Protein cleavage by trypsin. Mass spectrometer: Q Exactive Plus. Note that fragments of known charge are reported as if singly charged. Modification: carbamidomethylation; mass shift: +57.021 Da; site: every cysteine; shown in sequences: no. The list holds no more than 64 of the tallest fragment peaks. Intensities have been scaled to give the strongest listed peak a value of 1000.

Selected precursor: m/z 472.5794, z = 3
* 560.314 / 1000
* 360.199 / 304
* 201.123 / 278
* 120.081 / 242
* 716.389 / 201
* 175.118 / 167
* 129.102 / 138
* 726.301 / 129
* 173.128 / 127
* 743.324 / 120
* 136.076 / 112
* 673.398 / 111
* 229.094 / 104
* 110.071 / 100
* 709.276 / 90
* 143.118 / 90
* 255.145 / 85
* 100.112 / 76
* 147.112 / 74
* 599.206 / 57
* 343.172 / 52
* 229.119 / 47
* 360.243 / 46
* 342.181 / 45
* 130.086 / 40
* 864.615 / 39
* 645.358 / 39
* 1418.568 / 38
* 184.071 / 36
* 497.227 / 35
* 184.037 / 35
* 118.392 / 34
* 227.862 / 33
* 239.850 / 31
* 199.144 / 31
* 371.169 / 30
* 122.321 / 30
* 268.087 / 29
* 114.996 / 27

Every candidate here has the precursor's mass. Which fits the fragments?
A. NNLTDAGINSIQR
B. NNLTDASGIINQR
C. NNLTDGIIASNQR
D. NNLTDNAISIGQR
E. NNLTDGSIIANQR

Chosen: D (NNLTDNAISIGQR). Matched b and y ions stand at 3 for A, 3 for B, 3 for C, 7 for D and 3 for E.

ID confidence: 0.99
Assignments: 173.128 [int(IS-CO)] | 175.118 [y1] | 201.123 [int(IS)] | 229.094 [b2] | 342.181 [b3] | 343.172 [y3-NH3] | 360.199 [y3] | 560.314 [y5] | 673.398 [y6] | 726.301 [b7-NH3] | 743.324 [b7]